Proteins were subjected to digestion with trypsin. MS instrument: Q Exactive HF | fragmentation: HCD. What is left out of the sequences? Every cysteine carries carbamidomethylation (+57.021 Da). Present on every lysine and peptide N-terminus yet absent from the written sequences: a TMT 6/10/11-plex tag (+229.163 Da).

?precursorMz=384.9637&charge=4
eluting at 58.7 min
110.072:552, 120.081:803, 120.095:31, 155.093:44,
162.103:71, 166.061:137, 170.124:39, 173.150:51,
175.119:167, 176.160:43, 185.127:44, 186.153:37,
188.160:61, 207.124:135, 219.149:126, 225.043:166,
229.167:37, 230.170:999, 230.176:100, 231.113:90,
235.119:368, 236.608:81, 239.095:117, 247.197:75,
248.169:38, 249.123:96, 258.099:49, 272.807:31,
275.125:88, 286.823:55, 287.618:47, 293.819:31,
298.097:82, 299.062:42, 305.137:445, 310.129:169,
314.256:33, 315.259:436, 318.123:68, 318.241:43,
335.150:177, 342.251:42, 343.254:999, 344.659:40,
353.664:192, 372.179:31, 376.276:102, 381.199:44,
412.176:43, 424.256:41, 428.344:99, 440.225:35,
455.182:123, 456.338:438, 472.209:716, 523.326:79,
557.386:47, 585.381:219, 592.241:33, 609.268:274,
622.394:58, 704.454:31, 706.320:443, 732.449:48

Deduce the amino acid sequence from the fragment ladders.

The precursor at m/z 384.9637, charge 4+, has a neutral mass of 1535.826 Da.

In the y series, reading runs from the C-terminus and begins at water plus a proton (19.018):
y1 175.119: +156.101 = R
y2 335.150: +160.031 = C(+57.02)
y3 472.209: +137.059 = H
y4 609.268: +137.059 = H
y5 706.320: +97.052 = P
Remaining mass between the last y ion and MH+: 830.51 = residues not identified by this step

b series, read from the N-terminus, beginning at a proton (1.007):
b1 343.254: +342.247 = L/I with the terminal +229.16
b2 456.338: +113.084 = L/I
b3 585.381: +129.043 = E
b4 732.449: +147.068 = F

Across the two ladders, b 732.449 to the complement of y 706.320: 99.07 = V

The peptide assignment is LLEFVPHHCR, for which the calculated mass is 1535.823 Da. Caveat: nothing in these steps tells L from I.

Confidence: almost certain, 99%
Fragment annotation: y1 175.119, y2 335.150, y3 472.209, y3²⁺ 236.608, y4 609.268, y4²⁺ 305.137, y5 706.320, y5²⁺ 353.664, b1 343.254, b2 456.338, b3 585.381, b4 732.449, y2-NH3 318.123, y3-NH3 455.182, y4-NH3 592.241, a1 315.259, a2 428.344, a3 557.386, a4 704.454, PH-CO internal 207.124, PH internal 235.119, HH internal 275.125, HC internal 298.097, PHH internal 372.179, immonium H 110.072, immonium F 120.081, intact tag 230.170